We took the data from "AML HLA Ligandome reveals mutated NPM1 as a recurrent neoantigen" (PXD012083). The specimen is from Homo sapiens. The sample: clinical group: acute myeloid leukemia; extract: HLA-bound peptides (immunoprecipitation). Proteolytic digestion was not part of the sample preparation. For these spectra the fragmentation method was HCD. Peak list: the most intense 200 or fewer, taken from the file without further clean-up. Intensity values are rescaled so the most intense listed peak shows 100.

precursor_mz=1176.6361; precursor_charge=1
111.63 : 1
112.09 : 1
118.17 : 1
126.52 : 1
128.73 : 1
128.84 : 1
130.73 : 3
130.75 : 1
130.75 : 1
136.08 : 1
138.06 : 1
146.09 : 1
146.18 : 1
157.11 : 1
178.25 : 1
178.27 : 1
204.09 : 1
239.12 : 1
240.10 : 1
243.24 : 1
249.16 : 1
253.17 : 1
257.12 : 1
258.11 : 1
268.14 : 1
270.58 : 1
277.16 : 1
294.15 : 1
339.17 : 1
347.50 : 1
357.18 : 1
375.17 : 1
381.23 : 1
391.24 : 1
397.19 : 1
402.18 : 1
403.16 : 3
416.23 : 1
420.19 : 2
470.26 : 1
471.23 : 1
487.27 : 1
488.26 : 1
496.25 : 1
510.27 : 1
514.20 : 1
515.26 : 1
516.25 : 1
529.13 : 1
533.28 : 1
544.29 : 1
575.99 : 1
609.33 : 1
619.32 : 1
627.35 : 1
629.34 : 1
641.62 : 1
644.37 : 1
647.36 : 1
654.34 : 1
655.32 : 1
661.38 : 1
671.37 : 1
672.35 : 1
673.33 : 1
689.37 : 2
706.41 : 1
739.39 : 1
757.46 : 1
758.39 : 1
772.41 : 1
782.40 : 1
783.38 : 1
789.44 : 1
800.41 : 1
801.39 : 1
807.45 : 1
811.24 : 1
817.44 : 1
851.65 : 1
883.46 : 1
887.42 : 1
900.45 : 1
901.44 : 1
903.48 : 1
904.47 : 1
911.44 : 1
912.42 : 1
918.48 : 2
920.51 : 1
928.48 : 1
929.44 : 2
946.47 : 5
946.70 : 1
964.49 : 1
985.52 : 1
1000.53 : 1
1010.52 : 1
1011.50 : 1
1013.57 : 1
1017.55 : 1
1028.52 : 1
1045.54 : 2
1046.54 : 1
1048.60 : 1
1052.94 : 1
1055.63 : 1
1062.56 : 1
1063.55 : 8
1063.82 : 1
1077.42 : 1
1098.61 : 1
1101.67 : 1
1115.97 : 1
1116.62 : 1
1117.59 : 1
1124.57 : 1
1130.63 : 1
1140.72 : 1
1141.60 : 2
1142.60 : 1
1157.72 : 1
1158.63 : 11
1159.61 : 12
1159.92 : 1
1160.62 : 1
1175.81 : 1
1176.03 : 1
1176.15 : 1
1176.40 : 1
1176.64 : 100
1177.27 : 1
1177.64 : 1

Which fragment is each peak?
m/z 488.26: y4
m/z 644.37: y5
m/z 757.46: y6
m/z 920.51: y7
m/z 257.12: b2
m/z 420.19: b3
m/z 533.28: b4
m/z 689.37: b5
m/z 817.44: b6
m/z 946.47: b7
m/z 1045.54: b8
m/z 470.26: y4-18
m/z 627.35: y5-17
m/z 903.48: y7-17
m/z 515.26: b4-18
m/z 516.25: b4-17
m/z 671.37: b5-18
m/z 672.35: b5-17
m/z 800.41: b6-17
m/z 928.48: b7-18
m/z 929.44: b7-17
m/z 1028.52: b8-17
m/z 789.44: a6
m/z 918.48: a7
m/z 1017.55: a8
m/z 1158.63: prec-18
m/z 1159.61: prec-17
m/z 1176.64: prec
m/z 240.10: int. QE-18
m/z 249.16: int. YL-28
m/z 258.11: int. QE
m/z 277.16: int. YL
m/z 339.17: int. QEV-18
m/z 357.18: int. QEV
m/z 112.09: Imm-R-17
m/z 136.08: Imm-Y
m/z 1177.64: prec isotope

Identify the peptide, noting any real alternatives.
{"QQYLRQEVL": "99%"}

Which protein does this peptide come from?
Synaptosomal-associated protein 29 (SNAP29, O95721), residues 42 to 50.

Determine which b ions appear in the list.
b2, b3, b4, b5, b6, b7 and b8.

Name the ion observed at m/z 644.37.
The peak at m/z 644.37 comes from y5, that is, the last 5 residues (RQEVL), charge 1+.